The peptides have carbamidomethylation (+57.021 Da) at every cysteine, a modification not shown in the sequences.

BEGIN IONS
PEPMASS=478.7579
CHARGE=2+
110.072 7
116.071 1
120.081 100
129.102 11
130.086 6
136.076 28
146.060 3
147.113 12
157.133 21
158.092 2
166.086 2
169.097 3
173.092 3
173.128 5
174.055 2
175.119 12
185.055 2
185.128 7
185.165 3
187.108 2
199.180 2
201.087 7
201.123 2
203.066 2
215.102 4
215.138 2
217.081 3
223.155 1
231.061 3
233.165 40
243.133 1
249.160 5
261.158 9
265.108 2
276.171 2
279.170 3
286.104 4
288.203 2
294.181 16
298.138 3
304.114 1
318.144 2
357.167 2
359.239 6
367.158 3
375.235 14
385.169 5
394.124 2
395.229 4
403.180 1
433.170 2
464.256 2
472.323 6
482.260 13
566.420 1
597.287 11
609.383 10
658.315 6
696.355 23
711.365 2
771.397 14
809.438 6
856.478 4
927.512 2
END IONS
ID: FLVDSTFK - 99%
PTMs: none; Precursor error: -0.2 ppm; Bond coverage: 7 of 7; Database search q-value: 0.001; Order not shown by the fragments: none
Assigned peaks: {"147.113": "y1", "294.181": "y2", "395.229": "y3", "482.260": "y4", "597.287": "y5", "696.355": "y6", "809.438": "y7", "261.158": "b2", "129.102": "y1-H2O", "130.086": "y1-NH3", "276.171": "y2-H2O", "233.165": "a2", "185.055": "int(DS-H2O)", "187.108": "int(VD-CO)", "203.066": "int(DS)", "215.102": "int(VD)", "286.104": "int(DST-H2O)", "304.114": "int(DST)", "403.180": "int(VDST)", "120.081": "imm. F"}

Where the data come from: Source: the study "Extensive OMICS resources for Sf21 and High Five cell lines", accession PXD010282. Species listed for the study: Spodoptera frugiperda and Trichoplusia ni. Sample conditions: strain: Sf21; material: cells; extract: tryptic peptides, high pH reversed-phase prefractionated; method: MaxQuant Andromeda peak list, HCD FTMS. The peptides result from digestion with trypsin. These are deconvoluted peaks, so an ion of higher charge, the precursor included, can appear at its 1+ m/z.